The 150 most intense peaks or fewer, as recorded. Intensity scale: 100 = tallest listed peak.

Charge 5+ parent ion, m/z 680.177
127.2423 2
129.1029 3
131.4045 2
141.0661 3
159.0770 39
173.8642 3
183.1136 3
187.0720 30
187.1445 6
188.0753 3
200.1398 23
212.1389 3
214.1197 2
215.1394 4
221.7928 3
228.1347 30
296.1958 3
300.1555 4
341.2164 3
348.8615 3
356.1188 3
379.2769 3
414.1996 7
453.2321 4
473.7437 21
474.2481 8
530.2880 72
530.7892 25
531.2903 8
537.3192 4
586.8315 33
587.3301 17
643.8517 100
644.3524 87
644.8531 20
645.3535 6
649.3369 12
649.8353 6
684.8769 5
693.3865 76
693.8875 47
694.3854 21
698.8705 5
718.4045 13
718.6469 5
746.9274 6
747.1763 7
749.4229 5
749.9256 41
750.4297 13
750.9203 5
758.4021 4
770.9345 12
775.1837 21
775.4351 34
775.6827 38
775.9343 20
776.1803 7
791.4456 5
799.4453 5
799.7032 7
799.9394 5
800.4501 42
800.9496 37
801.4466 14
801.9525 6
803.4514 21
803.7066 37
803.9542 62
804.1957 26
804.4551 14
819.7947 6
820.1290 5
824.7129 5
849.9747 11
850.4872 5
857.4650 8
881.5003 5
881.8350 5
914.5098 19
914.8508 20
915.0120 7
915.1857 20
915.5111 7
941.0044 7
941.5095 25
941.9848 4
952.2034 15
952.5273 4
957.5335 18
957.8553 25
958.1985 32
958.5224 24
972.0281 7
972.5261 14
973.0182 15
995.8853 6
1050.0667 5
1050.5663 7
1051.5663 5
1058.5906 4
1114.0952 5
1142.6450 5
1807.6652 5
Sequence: DALNIETAIKTKGVDEVTIVNILTNRSNAQR - 0.99
PTMs: none
Molecular formula: C144H250N44O50
Theoretical neutral mass: 3395.8372 Da
Explained intensity: 60%
Measured neutral mass: 3395.849 Da
Order not shown by the fragments: D1-A2, E6-I9, K10-K12, G13-V14, T24-R31
Fragment ions: 643.85: y11 2+ | 644.35: y11 2+ isotope | 693.39: y12 2+ | 530.29: y9 2+ | 693.89: y12 2+ isotope | 800.45: y14 2+ | 749.93: y13 2+ | 159.08: a2 | 800.95: y14 2+ isotope | 586.83: y10 2+ | 228.13: internal LN | 187.07: b2 | 530.79: y9 2+ isotope | 941.51: b9 | 200.14: internal LN-CO | 473.74: y8 2+ | 694.39: y12 2+ 2nd isotope | 644.85: y11 2+ 2nd isotope | 914.51: y16 2+ | 957.53: y26 3+ | 587.33: y10 2+ isotope | 801.45: y14 2+ 2nd isotope | 972.53: y17 2+ isotope | 750.43: y13 2+ isotope | 849.97: y15 2+ | 474.25: y8 2+ isotope | 531.29: y9 2+ 2nd isotope | 915.01: y16 2+ isotope | 1050.57: y19 2+ isotope | 915.51: y16 2+ 2nd isotope | 941.00: b18-H2O 2+ | 414.20: b4 | 972.03: y17 2+ | 801.95: y14 2+ 3rd isotope | 187.14: internal TI-CO | 645.35: y11 2+ 3rd isotope | 1050.07: y19 2+ | 791.45: y14-H2O 2+ | 684.88: y12-NH3 2+ | 215.14: internal TI | 300.16: b3 | 341.22: internal LNI | 188.08: b2 isotope | 214.12: internal VN

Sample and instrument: Sample source (organism): Homo sapiens. Proteolytic enzyme: trypsin. How were the ions fragmented? By HCD.